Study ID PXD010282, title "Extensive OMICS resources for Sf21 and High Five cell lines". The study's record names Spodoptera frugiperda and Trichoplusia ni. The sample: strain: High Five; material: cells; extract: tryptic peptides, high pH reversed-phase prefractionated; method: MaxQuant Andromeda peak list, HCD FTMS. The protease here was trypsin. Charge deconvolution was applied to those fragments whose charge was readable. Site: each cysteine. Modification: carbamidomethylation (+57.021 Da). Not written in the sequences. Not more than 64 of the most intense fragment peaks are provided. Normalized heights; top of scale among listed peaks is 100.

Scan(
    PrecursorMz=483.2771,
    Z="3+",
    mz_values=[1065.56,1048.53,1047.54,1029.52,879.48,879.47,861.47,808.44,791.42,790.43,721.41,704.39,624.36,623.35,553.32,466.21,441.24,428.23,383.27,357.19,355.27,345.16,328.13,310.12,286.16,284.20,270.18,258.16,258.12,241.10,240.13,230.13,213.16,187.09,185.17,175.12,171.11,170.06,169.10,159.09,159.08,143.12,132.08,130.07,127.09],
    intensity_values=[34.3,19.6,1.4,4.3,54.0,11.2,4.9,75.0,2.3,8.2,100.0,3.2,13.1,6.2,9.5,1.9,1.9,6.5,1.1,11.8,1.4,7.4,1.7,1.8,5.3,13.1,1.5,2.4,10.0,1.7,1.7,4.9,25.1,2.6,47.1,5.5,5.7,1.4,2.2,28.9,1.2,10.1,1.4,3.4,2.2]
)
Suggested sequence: LVAVWASPALQHR
Probability: 99%
Theoretical neutral mass: 1446.8096 Da
Precursor error: -0.1 ppm
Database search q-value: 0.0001
From protein: Protein CLP1 homolog (LOC113504921, A0A7E5WR60)
Taxon: Trichoplusia ni
Measured neutral mass: 1446.809 Da
Residues the ladder does not order: L1-V2, L10-H12
Peak assignments: 721.41 -> y6 | 808.44 -> y7 | 879.48 -> y8 | 185.17 -> a2 | 1065.56 -> y9 | 159.09 -> immonium W | 213.16 -> b2 | 1048.53 -> y9-NH3 | 284.20 -> b3 | 624.36 -> y5 | 357.19 -> internal AVW | 143.12 -> internal VA-CO | 258.12 -> internal WA | 553.32 -> y4 | 790.43 -> y7-H2O | 345.16 -> internal WAS | 428.23 -> internal AVWA | 171.11 -> internal VA | 175.12 -> y1 | 286.16 -> internal VW | 861.47 -> y8-H2O | 230.13 -> internal WA-CO | 704.39 -> y6-NH3 | 258.16 -> internal VW-CO | 791.42 -> y7-NH3 | 169.10 -> internal PA | 270.18 -> internal VAV | 1047.54 -> y9-H2O | 355.27 -> a4 | 159.08 -> internal AS | 383.27 -> b4